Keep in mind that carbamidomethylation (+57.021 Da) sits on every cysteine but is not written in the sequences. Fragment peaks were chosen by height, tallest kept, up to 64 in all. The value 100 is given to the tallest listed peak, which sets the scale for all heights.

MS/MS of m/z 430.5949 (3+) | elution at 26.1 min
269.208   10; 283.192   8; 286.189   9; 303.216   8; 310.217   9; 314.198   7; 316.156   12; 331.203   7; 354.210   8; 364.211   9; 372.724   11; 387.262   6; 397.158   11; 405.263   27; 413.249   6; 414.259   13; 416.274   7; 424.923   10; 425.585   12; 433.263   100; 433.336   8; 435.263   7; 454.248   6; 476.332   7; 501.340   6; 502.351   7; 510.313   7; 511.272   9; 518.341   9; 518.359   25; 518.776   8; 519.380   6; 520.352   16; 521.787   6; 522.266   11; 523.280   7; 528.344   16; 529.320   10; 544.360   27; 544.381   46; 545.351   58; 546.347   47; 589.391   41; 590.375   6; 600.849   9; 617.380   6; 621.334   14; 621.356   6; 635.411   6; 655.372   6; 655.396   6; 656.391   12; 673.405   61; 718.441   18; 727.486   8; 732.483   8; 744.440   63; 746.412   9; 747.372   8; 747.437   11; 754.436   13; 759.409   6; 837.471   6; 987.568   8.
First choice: RLYIAELQKR [near certain, 99%]
PTMs: none; Monoisotopic mass: 1288.7616 Da; Precursor mass error: +1.0 ppm; Intensity explained: 42%; Bonds covered: 5 of 9; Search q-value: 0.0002
Peak annotations:
y2-NH3: 286.189
y2: 303.216
y6-NH3²⁺: 364.211
y6²⁺: 372.724
a3: 405.263
parent-NH3³⁺: 424.923
b3: 433.263
b4-NH3: 529.320
y4: 544.360
b4: 546.347
b5: 617.380
y5-H2O: 655.396
y5: 673.405
y6: 744.440
b8: 987.568

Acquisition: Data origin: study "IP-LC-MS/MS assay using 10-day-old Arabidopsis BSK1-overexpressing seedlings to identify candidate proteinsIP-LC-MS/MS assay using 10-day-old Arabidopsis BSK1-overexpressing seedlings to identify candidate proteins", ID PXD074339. The sample was sourced from Arabidopsis thaliana. Sample conditions: material: seedlings; time: 10 days; extract: anti-GFP immunoprecipitation. Proteins were cut into peptides with trypsin. The peptide ions were fragmented by CID; the mass spectrometer was timsTOF Pro.